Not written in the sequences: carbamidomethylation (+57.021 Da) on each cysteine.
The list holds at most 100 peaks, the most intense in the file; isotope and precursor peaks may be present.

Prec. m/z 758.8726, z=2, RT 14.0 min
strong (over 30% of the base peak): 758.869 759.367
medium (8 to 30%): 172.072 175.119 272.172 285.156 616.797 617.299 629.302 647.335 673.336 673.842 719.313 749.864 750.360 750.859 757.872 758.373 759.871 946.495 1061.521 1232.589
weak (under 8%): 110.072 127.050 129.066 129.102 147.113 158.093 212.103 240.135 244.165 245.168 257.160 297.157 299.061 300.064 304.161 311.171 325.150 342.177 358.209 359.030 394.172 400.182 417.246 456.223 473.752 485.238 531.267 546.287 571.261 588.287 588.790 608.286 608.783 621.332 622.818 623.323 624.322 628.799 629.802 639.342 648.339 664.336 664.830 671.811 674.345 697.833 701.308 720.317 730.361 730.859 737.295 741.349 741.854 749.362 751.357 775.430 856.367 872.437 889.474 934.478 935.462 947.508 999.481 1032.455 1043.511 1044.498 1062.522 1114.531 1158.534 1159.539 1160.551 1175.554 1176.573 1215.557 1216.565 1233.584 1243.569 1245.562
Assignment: GNLGNN[Deamidated]GNKTELER [very strong]
Molecular formula: C60H101N21O25; Monoisotopic mass: 1515.7277 Da; Error: +1.9 ppm; Explained intensity: 72%; Bonds covered: 13 of 13; Organism: Homo sapiens; Precursor neutral mass: 1515.731 Da; Stretches of unproven order: none
Annotated peaks:
y1-NH3 158.093
b2 172.072
y1 175.119
a3 257.160
b3 285.156
y2 304.161
b4-NH3 325.150
b4 342.177
int(LGNN[Deamidated]) 400.182
y3 417.246
b5 456.223
y8^2+ 473.752
y9^2+ 531.267
y4 546.287
y10^2+ 588.287
y10^2+ 13C 588.790
y11-NH3^2+ 608.286
y11-NH3^2+ 13C 608.783
y11^2+ 616.797
y11^2+ 13C 617.299
y5 647.335
y5 13C 648.339
y12-H2O^2+ 664.336
y12-NH3^2+ 664.830
b13^2+ 671.811
y12^2+ 673.336
y12^2+ 13C 673.842
y12^2+ 13C2 674.345
y13^2+ 730.361
y13^2+ 13C 730.859
parent-H2O^2+ 749.864
parent-NH3^2+ 750.360
parent-NH3^2+ 13C 750.859
parent-NH3^2+ 13C2 751.357
parent^2+ 758.869
parent^2+ 13C 759.367
parent^2+ 13C2 759.871
y6 775.430
y7 889.474
y8 946.495
y9-H2O 1043.511
y9-NH3 1044.498
y9 1061.521
y9 13C 1062.522
y10-NH3 1158.534
y10-NH3 13C 1159.539
y10-NH3 13C2 1160.551
y10 1175.554
y11-NH3 1215.557
y11-NH3 13C 1216.565
y11 1232.589
y11 13C 1233.584

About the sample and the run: Sample source (organism): Homo sapiens. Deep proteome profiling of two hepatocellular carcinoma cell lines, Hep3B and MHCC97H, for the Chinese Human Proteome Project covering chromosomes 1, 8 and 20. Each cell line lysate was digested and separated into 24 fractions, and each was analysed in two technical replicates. Recorded for this sample: run type: fraction series; strain: Hep3B; material: cells; health: hepatocellular carcinoma; method: Q Exactive, data-dependent LC-MS/MS; fraction: fraction 16. The technique used to fragment the peptides was HCD.